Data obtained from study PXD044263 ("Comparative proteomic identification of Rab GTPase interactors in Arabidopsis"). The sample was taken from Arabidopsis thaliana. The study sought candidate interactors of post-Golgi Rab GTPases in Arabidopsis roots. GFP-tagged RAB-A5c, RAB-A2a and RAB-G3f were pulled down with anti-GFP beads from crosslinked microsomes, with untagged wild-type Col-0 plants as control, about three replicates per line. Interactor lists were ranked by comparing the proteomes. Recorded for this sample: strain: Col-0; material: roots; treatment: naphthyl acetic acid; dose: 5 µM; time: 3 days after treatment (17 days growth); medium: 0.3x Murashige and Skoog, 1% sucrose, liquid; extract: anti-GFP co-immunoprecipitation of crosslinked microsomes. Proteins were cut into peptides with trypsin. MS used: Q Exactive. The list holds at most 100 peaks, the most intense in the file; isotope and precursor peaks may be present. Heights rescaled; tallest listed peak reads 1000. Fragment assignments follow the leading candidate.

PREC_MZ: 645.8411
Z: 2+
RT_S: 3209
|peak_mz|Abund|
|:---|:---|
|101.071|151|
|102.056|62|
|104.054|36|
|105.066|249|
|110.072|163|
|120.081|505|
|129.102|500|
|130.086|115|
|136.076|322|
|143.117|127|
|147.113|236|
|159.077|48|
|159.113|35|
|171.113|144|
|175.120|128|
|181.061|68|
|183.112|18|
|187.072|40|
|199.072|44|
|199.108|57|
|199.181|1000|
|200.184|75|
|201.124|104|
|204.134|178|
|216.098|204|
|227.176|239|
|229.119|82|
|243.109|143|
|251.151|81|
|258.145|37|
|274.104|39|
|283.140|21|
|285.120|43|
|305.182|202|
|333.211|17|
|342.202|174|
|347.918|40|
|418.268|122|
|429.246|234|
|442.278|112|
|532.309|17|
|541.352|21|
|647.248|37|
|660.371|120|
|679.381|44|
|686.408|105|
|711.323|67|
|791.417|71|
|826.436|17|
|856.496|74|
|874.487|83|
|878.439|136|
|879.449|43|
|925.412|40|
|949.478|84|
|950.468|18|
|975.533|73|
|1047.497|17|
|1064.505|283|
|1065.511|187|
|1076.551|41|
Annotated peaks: 147.11 y1, 204.13 y2, 305.18 y3, 418.27 y4, 660.37 y6, 791.42 y7, 878.44 y8, 949.48 y9, 1064.51 y10, 227.18 b2, 342.20 b3, 129.10 y1-H2O, 130.09 y1-NH3, 199.18 a2, 159.08 internal AS, 187.07 internal DA, 201.12 internal LD-CO, 229.12 internal LD, 243.11 internal NQ, 274.10 internal DAS, 101.07 Q immonium, 104.05 M immonium, 200.18 a2 M+1, 879.45 y8 M+1, 1065.51 y10 M+1
Sequence: LLDASMNQLTGK
How sure: 0.99
Alternative assignments: none
Mods: none
Chemical formula: C54H95N15O19S
Calculated mass: 1289.6649 Da
Bonds covered: 9 of 11
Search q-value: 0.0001
Order taken from the database: N7-Q8